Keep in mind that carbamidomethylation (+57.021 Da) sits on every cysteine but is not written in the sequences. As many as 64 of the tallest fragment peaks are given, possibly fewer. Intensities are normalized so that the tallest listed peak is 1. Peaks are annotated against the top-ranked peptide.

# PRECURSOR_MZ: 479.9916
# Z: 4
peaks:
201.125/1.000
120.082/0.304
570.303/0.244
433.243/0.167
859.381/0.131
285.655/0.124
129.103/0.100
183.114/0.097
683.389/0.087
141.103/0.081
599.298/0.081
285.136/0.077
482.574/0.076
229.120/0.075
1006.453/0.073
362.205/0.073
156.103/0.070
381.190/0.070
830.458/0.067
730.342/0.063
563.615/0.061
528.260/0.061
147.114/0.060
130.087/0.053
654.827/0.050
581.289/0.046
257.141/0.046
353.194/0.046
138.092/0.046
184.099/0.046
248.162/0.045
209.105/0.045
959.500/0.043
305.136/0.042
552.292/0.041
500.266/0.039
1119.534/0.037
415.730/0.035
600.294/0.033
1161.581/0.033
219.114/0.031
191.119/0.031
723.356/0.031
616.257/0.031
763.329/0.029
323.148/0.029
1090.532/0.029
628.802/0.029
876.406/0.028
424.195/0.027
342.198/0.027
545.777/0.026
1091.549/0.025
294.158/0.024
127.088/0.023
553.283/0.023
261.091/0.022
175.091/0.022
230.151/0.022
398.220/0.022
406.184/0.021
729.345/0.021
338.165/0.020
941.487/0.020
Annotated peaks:
147.114,y1
248.162,y2
362.205,y3
433.243,y4
570.303,y5
285.655,y5(2+)
683.389,y6
342.198,y6(2+)
830.458,y7
415.730,y7(2+)
959.500,y8
1090.532,y9
545.777,y9(2+)
1161.581,y10
581.289,y10(2+)
654.827,y11(2+)
723.356,y12(2+)
482.574,y12(3+)
563.615,y15(3+)
229.120,b2
129.103,y1-H2O
130.087,y1-NH3
230.151,y2-H2O
552.292,y5-H2O
553.283,y5-NH3
941.487,y8-H2O
201.125,a2
191.119,int. FA-CO
209.105,int. HA
219.114,int. FA
257.141,int. HF-CO
261.091,int. ME
285.136,int. HF
294.158,int. GVH
323.148,int. HAN
381.190,int. SGVH
398.220,int. FLH
424.195,int. HANT
120.082,imm(F)
Ranked matches:
- DLSGVHFAMEFLHANTK, confident
PTMs: none
Molecular formula: C86H129N23O25S
Calculated monoisotopic mass: 1915.9251 Da
Share of listed intensity explained: 74%
Measured neutral mass: 1915.937 Da
Residues whose order the peaks leave open: D1-L2, S3-V5

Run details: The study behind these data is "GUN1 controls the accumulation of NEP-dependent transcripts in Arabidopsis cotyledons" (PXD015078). Organism of origin: Arabidopsis thaliana. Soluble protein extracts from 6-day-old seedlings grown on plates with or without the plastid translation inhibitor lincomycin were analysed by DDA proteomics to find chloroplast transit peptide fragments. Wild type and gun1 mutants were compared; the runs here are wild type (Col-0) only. Experimental condition: strain: Col-0; genotype: wild type; material: seedlings (cotyledons); treatment: lincomycin; time: 6 days after sowing; extract: soluble protein fraction. Cleaved with trypsin. MS/MS acquired on Q Exactive.